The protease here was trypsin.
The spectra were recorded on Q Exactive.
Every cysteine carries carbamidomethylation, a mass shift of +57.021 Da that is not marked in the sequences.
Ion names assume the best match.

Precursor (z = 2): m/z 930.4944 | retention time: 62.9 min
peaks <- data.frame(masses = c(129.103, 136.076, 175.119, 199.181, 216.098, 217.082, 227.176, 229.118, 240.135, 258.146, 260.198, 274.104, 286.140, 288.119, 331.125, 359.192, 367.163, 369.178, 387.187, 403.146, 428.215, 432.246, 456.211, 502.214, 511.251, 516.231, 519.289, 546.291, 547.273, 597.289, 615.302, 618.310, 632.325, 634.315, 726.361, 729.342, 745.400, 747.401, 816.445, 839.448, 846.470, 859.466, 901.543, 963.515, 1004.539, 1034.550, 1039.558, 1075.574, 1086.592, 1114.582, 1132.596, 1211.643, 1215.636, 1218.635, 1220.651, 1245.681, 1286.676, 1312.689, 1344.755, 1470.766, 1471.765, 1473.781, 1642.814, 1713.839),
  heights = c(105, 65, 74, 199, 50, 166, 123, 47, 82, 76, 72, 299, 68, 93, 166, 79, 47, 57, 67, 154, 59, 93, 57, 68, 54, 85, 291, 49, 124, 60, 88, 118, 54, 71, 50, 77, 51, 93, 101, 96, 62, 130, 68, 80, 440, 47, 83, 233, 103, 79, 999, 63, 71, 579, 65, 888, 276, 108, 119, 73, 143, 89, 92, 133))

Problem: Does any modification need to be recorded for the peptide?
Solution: No, nothing to report.

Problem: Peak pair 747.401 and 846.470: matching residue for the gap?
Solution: The interval measures 99.069 and matches valine (V), residue mass 99.068.

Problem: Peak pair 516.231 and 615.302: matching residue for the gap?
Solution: Gap of 99.071 observed, consistent with residue mass 99.068 for valine (V).

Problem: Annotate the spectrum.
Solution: [(175.119, "y1"), (217.082, "internal DT"), (229.118, "b2"), (240.135, "internal GTV-H2O"), (258.146, "internal GTV"), (286.140, "internal DAV"), (288.119, "internal TDA"), (387.187, "internal TDAV"), (403.146, "internal DTDA"), (516.231, "b5"), (519.289, "y5"), (597.289, "b6-H2O"), (615.302, "b6"), (634.315, "y6"), (747.401, "y7"), (846.470, "y8"), (1004.539, "y10"), (1075.574, "y11"), (1114.582, "y12-H2O"), (1132.596, "y12"), (1245.681, "y13"), (1344.755, "y14")]

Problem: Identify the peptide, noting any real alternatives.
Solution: {"LDTDAVLGAGTVLDATTAR": "99%"}

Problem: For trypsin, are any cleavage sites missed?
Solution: No.

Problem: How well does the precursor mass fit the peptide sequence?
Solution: The calculated value is m/z 930.4891, and the resulting error is +5.7 ppm.